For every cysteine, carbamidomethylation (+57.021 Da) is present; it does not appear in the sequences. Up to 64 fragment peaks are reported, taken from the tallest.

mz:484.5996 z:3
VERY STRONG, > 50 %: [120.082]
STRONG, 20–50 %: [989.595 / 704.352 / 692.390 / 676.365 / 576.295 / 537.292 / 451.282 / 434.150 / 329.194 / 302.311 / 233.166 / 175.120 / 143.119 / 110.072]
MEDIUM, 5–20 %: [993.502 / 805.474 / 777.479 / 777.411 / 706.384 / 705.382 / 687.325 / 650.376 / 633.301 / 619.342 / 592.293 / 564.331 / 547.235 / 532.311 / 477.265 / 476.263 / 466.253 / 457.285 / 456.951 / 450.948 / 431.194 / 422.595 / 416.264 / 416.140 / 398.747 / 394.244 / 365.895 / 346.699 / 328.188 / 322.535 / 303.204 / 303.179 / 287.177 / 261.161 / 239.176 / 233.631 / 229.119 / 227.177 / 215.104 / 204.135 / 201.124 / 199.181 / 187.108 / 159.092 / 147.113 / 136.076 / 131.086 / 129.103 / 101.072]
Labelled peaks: y1 +K at 147.113 | y2 +G at 204.135 | y3 +V at 303.204 | y5 +TQ at 532.311 | y6 +S at 619.342 | y7 +G at 676.365 | y8 +T at 777.411 | b2 +VD at 215.104 | b3 +L at 328.188 | y1-H2O at 129.103 | y10-H2O at 993.502 | a2 at 187.108 | imm. Q at 101.072 | imm. F at 120.082
Potential peptides:
#1 VDLLSFTGSTQVGK - 0.99
Molecular formula: C64H106N16O22 | Theoretical neutral mass: 1450.7668 Da | Error: +7.0 ppm | Source protein: Alpha-aminoadipic semialdehyde dehydrogenase (ALDH7A1, Q2KJC9) | Position in protein: 267-280 | Neutral mass: 1450.777 Da

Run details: The specimen is from Bos taurus. The study tests whether a physiologically relevant residual level of MEHP (20 nM) during in vitro maturation of bovine oocytes alters the oocytes and the blastocysts derived from them. The oocytes were matured with or without MEHP for 22 h, and a feasibility proteomic comparison was made on pools of 200 mature oocytes per group (control and MEHP). Proteolysis: trypsin. Instrument of acquisition: Q Exactive.